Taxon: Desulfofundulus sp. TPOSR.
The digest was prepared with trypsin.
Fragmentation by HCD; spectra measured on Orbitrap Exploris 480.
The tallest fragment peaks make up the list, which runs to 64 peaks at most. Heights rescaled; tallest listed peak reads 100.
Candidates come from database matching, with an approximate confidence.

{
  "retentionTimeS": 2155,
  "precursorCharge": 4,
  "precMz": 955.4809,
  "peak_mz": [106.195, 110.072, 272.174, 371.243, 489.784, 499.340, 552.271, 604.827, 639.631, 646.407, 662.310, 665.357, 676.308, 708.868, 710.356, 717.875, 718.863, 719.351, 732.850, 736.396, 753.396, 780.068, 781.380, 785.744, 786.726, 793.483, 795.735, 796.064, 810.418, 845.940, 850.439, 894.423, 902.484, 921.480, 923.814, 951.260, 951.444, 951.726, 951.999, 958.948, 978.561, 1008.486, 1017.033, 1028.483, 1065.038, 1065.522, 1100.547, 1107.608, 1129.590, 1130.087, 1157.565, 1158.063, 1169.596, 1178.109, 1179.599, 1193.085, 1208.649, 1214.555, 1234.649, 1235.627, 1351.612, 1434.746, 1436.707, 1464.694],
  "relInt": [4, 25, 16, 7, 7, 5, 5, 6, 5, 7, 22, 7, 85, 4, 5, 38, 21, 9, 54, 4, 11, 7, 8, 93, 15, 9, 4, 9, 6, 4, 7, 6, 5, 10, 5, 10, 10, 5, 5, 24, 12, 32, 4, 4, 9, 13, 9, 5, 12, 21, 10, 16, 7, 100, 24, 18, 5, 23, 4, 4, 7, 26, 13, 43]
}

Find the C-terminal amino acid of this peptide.
Arginine, R.

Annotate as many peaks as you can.
272.174 y2+, 371.243 y3+, 499.340 y4+, 646.407 y5+, 793.483 y6+, 978.561 y8+, 489.784 y8++, 1107.608 y9+, 1208.649 y10+, 604.827 y10++, 1434.746 y12+, 717.875 y12++, 753.396 y13++, 810.418 y14++, 845.940 y15++, 902.484 y16++, 1129.590 y20++, 1178.109 y21++, 785.744 y21+++, 1234.649 y22++, 1235.627 y32+++, 1028.483 b8+, 1214.555 b10+, 1351.612 b11+, 676.308 b11++, 1464.694 b12+, 732.850 b12++, 781.380 b13++, 894.423 b15++, 958.948 b16++, 639.631 b16+++, 1008.486 b17++, 1065.038 b18++, 710.356 b18+++, 1100.547 b19++, 1157.565 b20++, 1193.085 b21++, 795.735 b21+++, 708.868 y12-H2O++, 1169.596 y21-NH3++, 1436.707 a12+, 552.271 internal PPEEV, 665.357 internal PPEEVL, 110.072 imm H, 796.064 b21+++ iso1, 1130.087 y20++ iso1, 1158.063 b20++ iso1

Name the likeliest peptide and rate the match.
NVWREDEVGEHLPPEEVLANAPETEGQFFKVPR - 99%

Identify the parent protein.
Aspartyl/glutamyl-tRNA(Asn/Gln) amidotransferase subunit C (gatC, A0A1M6IU07, Desulfofundulus thermosubterraneus), residues 59 to 91.

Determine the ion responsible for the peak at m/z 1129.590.
It is y20++ at m/z 1129.590: the last 20 residues (PEEVLANAPETEGQFFKVPR), charge 2+.